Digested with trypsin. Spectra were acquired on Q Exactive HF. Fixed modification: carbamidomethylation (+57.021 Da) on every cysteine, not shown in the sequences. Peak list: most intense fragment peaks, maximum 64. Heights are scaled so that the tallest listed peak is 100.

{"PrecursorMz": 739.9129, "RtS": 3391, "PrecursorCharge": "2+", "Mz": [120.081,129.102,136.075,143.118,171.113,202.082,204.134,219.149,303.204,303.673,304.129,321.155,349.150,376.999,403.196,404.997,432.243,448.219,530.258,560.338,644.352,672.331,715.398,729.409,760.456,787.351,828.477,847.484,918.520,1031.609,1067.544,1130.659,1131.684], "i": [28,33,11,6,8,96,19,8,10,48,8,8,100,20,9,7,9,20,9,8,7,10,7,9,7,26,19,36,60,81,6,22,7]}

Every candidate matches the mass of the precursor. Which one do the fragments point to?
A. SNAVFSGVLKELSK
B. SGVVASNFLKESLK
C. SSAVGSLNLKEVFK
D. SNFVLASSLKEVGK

SNFVLASSLKEVGK, choice D. Matched fragment ions of the b and y series: 1 for A, 0 for B, 0 for C and 11 for D.

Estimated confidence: confident, 99%
Fragment ions:
- y2, 204.13
- y3, 303.20
- y4, 432.24
- y5, 560.34
- y7, 760.46
- y8, 847.48
- y9, 918.52
- y10, 1031.61
- b2, 202.08
- b3, 349.15
- b4, 448.22
- y1-18, 129.10
- a3, 321.16
- imm(F), 120.08